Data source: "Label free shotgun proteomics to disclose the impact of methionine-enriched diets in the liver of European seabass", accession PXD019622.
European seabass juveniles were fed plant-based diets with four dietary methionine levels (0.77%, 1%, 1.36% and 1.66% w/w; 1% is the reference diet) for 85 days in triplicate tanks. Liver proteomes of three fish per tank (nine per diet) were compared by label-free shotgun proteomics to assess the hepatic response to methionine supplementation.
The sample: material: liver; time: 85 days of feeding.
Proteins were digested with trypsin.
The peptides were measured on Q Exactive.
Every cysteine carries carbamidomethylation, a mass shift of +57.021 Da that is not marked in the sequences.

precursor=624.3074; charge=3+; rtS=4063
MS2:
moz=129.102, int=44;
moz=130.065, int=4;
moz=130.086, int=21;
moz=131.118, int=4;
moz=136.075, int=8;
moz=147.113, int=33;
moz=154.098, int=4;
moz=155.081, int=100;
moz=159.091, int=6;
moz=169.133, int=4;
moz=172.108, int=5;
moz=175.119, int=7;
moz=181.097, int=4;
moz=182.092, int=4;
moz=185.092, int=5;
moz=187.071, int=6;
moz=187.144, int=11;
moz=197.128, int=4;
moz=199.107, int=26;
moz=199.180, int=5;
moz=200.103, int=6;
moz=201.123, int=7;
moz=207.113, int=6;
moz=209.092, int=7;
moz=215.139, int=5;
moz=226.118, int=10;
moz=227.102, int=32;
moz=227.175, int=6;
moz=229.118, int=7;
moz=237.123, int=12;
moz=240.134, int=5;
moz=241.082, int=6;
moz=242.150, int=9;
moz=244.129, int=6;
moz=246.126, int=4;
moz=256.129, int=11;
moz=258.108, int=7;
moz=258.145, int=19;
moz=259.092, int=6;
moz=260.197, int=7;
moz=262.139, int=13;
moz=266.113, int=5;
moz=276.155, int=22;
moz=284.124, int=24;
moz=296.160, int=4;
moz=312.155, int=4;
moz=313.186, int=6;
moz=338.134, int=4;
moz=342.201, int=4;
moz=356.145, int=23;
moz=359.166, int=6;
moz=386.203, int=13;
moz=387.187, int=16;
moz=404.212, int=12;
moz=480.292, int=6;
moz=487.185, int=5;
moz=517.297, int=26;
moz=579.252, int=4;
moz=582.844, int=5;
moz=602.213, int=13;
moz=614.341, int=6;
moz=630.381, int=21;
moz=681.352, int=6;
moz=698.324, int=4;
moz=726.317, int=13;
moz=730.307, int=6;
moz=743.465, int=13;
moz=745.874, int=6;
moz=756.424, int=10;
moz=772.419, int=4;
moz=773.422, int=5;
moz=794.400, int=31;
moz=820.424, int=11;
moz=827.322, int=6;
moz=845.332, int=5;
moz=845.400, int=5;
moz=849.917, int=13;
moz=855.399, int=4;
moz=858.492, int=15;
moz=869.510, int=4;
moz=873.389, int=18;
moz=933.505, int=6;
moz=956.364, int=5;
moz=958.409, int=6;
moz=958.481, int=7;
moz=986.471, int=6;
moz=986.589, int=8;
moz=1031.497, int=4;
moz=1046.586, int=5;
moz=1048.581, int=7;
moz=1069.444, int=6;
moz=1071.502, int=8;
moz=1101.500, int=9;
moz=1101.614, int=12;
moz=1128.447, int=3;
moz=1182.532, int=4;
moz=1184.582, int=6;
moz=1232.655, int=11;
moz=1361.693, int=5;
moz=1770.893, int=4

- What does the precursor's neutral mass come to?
  1869.900 Da, which is the difference m/z − 1.00728 multiplied by 3.

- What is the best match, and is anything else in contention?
  1. GPEPEEMDKDIILQEK, almost certain

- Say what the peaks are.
  129.102  y1-H2O
130.086  y1-NH3
147.113  y1
155.081  b2
199.107  internal-PE-CO
199.180  internal-II-CO
201.123  internal-DI-CO
209.092  internal-PE-H2O
227.102  internal-PE
227.175  internal-II
229.118  internal-DI
241.082  internal-EE-H2O
242.150  internal-LQ
244.129  internal-DK
256.129  a3
258.108  internal-QE
258.145  y2-H2O
259.092  internal-EE
266.113  b3-H2O
276.155  y2
284.124  b3
338.134  internal-EPE-H2O
342.201  internal-DII
356.145  internal-EPE
386.203  y3-H2O
387.187  y3-NH3
404.212  y3
487.185  internal-PEEM
517.297  y4
602.213  internal-PEEMD
630.381  y5
681.352  y11^2+
730.307  internal-PEEMDK
743.465  y6
745.874  y12^2+
794.400  y13^2+
849.917  y14-H2O^2+
858.492  y7
986.589  y8
1101.614  y9
1128.447  b10
1232.655  y10
1361.693  y11

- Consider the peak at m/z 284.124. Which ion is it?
  m/z 284.124: b3, the first 3 residues (GPE), charge 1+.